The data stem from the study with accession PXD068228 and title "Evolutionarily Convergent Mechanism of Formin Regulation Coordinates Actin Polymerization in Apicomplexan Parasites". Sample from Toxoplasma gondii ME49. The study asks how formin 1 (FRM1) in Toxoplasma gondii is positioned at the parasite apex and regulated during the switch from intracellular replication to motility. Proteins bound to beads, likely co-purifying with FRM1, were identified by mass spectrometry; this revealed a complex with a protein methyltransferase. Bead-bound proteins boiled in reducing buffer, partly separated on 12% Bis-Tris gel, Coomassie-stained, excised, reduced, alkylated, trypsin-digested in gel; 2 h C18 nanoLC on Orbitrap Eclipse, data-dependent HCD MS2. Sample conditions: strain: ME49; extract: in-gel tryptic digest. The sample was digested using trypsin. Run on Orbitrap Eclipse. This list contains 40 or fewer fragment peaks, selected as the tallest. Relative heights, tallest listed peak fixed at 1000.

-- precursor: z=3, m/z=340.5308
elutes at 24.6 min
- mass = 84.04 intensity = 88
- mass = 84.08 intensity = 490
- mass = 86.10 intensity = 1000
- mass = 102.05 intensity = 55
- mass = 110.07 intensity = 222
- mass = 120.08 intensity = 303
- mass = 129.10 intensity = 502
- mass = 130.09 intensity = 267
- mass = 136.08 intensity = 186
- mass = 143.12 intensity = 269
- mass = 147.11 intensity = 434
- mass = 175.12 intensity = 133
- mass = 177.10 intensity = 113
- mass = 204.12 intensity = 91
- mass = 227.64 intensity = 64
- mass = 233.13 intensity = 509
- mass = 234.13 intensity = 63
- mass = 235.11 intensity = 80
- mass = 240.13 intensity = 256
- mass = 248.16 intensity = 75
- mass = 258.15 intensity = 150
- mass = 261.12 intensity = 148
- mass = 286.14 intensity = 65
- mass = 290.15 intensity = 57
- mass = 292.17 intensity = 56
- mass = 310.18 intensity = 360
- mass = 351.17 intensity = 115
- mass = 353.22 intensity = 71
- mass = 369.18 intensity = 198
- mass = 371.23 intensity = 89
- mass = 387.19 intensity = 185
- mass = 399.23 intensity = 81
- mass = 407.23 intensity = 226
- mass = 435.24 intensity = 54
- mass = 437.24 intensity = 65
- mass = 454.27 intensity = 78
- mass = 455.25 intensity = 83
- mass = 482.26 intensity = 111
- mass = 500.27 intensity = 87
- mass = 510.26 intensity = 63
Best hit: EKEILPYK
Estimated confidence: almost certain, 99%
Modifications: none; Calculated monoisotopic mass: 1018.5699 Da; Precursor mass error: +0.7 ppm; Intensity explained: 75%; Bond coverage: 6 of 7; Protein match: Heat shock protein (TGME49_251780, A0A125YYP6); Position in protein: 190-197; Precursor neutral mass: 1018.571 Da
Fragment ions:
- mass = 84.04 intensity = 88 assignment = E-H2O immonium
- mass = 84.08 intensity = 490 assignment = K-NH3 immonium
- mass = 86.10 intensity = 1000 assignment = L/I immonium
- mass = 102.05 intensity = 55 assignment = a1
- mass = 110.07 intensity = 222 assignment = ?
- mass = 120.08 intensity = 303 assignment = ?
- mass = 129.10 intensity = 502 assignment = y1-H2O
- mass = 130.09 intensity = 267 assignment = y1-NH3
- mass = 136.08 intensity = 186 assignment = Y immonium
- mass = 143.12 intensity = 269 assignment = ?
- mass = 147.11 intensity = 434 assignment = y1
- mass = 175.12 intensity = 133 assignment = ?
- mass = 177.10 intensity = 113 assignment = ?
- mass = 204.12 intensity = 91 assignment = y3^2
- mass = 227.64 intensity = 64 assignment = ?
- mass = 233.13 intensity = 509 assignment = internal PY-CO
- mass = 234.13 intensity = 63 assignment = ?
- mass = 235.11 intensity = 80 assignment = ?
- mass = 240.13 intensity = 256 assignment = b2-H2O
- mass = 248.16 intensity = 75 assignment = ?
- mass = 258.15 intensity = 150 assignment = b2
- mass = 261.12 intensity = 148 assignment = internal PY
- mass = 286.14 intensity = 65 assignment = ?
- mass = 290.15 intensity = 57 assignment = ?
- mass = 292.17 intensity = 56 assignment = y2-H2O
- mass = 310.18 intensity = 360 assignment = y2
- mass = 351.17 intensity = 115 assignment = ?
- mass = 353.22 intensity = 71 assignment = internal KEI-H2O
- mass = 369.18 intensity = 198 assignment = b3-H2O
- mass = 371.23 intensity = 89 assignment = internal KEI
- mass = 387.19 intensity = 185 assignment = b3
- mass = 399.23 intensity = 81 assignment = ?
- mass = 407.23 intensity = 226 assignment = y3
- mass = 435.24 intensity = 54 assignment = ?
- mass = 437.24 intensity = 65 assignment = b7^2
- mass = 454.27 intensity = 78 assignment = ?
- mass = 455.25 intensity = 83 assignment = ?
- mass = 482.26 intensity = 111 assignment = b4-H2O
- mass = 500.27 intensity = 87 assignment = b4
- mass = 510.26 intensity = 63 assignment = ?